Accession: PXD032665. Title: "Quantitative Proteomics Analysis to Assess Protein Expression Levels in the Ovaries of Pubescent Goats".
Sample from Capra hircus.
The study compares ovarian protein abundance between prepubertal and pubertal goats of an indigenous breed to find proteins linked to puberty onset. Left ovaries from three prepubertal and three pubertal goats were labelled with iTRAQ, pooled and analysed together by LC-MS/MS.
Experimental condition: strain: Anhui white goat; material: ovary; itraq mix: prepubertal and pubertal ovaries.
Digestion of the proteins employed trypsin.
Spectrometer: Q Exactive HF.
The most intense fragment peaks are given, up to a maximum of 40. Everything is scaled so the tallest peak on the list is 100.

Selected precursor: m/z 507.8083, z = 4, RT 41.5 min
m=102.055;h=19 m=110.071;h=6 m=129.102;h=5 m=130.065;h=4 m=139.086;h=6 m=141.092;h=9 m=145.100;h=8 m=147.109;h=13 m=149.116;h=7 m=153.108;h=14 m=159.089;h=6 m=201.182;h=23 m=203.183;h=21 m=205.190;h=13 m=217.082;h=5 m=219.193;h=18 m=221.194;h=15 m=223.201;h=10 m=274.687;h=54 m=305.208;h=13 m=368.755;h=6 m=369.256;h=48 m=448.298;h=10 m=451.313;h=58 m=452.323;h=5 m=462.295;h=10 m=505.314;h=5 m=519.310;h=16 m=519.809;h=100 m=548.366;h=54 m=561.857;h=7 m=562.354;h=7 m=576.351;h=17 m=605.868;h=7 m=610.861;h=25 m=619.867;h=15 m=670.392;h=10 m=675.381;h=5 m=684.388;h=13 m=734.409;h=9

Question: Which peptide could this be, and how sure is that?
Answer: (+304.21)-K(+304.21)WDLSELPK(+304.21) [0.99]

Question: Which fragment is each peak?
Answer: {"451.313": "y1 +K(+304.21)", "548.366": "y2 +P", "274.687": "y2^2", "369.256": "b1^2 +(+304.21)-K(+304.21)", "462.295": "b2^2 +W", "519.809": "b3^2 +D", "576.351": "b4^2 +L", "619.867": "b5^2 +S", "684.388": "b6^2 +E", "610.861": "b5-18^2", "675.381": "b6-18^2", "217.082": "internal SE", "102.055": "E immonium", "159.089": "W immonium", "305.208": "cleaved tag"}

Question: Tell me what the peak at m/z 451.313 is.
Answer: m/z 451.313 is labelled y1, which refers to the last residue (K), charge 1+.